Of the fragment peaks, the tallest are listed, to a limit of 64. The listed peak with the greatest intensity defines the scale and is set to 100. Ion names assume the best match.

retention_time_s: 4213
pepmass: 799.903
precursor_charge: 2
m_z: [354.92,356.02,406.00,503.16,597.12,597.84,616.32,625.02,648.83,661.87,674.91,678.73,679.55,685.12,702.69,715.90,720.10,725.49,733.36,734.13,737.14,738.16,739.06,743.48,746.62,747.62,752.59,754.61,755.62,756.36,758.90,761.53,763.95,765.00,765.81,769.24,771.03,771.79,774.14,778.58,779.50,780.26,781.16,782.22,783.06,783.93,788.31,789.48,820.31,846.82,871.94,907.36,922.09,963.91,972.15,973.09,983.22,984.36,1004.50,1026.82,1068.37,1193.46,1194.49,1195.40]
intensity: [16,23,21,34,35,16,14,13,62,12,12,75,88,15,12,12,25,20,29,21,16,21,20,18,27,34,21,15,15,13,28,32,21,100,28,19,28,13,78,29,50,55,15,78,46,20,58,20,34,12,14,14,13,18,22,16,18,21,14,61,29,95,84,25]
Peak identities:
- b3, 406.00
- y5 or b4, 503.16
- y11^2, 597.12
- b5, 616.32
- y12^2, 678.73
- y7, 733.36
- y13^2, 743.48
- b6, 779.50
- y8, 820.31
- y9, 983.22
- y11, 1193.46
- y11+i, 1194.49
Possible peptides:
- LEYPIYSTEGGLTR (high, 99%)
Formula: C72H111N17O24; Calculated monoisotopic mass: 1597.7988 Da; Intensity explained: 26%; Bond coverage: 6 of 13; Stretches of unproven order: P4-I5, T8-R14

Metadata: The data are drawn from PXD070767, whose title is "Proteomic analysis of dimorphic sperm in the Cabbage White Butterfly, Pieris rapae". The sample derives from Pieris rapae rapae. Digestion of the proteins employed trypsin. Recorded with CID fragmentation (instrument: Orbitrap Fusion Lumos). MS2 resolution: low (0.5 m/z tolerance).